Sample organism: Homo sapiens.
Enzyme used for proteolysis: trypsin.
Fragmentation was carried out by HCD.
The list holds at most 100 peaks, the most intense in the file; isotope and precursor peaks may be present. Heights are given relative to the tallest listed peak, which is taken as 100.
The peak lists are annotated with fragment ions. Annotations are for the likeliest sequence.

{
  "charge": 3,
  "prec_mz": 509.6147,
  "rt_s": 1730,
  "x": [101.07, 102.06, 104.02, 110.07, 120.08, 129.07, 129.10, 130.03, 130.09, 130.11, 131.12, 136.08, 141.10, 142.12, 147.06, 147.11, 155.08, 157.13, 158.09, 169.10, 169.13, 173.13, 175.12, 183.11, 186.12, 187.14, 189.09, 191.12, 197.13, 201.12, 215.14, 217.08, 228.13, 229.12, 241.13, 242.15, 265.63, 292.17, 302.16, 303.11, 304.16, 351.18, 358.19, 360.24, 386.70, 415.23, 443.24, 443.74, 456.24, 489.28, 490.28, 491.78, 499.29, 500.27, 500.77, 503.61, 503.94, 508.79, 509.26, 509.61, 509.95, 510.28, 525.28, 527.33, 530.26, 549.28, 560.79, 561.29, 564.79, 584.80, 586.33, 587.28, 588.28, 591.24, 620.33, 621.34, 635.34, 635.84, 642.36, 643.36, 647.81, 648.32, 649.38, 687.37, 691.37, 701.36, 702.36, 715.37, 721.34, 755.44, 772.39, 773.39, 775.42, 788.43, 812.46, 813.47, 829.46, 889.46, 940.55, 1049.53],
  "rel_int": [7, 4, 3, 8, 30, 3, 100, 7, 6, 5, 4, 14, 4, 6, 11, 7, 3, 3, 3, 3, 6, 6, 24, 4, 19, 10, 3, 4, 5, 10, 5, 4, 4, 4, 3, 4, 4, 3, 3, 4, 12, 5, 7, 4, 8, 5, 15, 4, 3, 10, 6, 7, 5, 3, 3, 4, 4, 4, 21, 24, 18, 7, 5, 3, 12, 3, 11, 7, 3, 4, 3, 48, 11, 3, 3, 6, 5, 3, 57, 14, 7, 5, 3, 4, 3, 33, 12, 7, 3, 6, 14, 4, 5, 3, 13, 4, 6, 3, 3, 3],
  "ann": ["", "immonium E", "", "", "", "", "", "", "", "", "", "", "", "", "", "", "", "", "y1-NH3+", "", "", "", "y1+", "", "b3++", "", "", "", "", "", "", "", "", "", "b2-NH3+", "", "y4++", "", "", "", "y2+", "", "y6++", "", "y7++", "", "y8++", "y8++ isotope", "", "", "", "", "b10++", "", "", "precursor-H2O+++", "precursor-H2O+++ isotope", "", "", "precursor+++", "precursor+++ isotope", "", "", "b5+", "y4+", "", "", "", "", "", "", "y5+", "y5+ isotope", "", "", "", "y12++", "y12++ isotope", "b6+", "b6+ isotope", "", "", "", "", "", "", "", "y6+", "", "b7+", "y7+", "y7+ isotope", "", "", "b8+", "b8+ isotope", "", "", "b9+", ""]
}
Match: TRLGVDIGKGPEER
Match confidence: 99%
PTMs: none
Molecular formula: C64H111N21O22
Calculated monoisotopic mass: 1525.8213 Da
Mass error: +0.7 ppm
Backbone bonds with an ion: 10 of 13
Protein match: ADP/ATP translocase 4 (SLC25A31, Q9H0C2)
Protein positions: 151-164
Species: Homo sapiens